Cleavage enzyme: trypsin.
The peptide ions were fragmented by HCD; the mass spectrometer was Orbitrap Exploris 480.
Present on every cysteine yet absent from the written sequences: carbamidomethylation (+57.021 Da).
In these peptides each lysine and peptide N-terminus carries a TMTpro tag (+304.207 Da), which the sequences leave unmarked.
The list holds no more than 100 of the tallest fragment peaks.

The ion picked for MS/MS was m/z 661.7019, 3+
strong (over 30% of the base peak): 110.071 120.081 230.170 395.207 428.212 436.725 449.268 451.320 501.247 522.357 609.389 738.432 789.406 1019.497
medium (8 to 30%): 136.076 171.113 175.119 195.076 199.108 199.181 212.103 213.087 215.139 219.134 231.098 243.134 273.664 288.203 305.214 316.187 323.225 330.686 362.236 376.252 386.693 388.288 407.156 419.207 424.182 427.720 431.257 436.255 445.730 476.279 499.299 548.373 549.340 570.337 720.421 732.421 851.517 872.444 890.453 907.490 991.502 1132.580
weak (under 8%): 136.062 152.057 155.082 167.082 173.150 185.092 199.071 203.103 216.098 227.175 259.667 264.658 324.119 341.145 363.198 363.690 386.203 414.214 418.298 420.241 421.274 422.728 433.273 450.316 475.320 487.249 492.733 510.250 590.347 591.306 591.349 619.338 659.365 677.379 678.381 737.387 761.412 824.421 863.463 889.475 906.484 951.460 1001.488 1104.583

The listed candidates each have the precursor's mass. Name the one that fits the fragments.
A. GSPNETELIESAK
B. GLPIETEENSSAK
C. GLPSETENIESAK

Pick A, GSPNETELIESAK. The b and y ions that match come to 11 for A, 5 for B and 8 for C.

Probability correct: 0.99
Peak identities: [(451.32, "y1 +K"), (522.36, "y2 +A"), (609.39, "y3 +S"), (738.43, "y4 +E"), (851.52, "y5 +I"), (362.24, "b1 +G"), (449.27, "b2 +S"), (789.41, "b5 +PNE"), (890.45, "b6 +T"), (1019.50, "b7 +E"), (1132.58, "b8 +L"), (720.42, "y4-H2O"), (431.26, "b2-H2O"), (872.44, "b6-H2O"), (1001.49, "b7-H2O"), (421.27, "a2"), (761.41, "a5"), (991.50, "a7"), (1104.58, "a8"), (341.15, "int(PNE)"), (305.21, "whole tag")]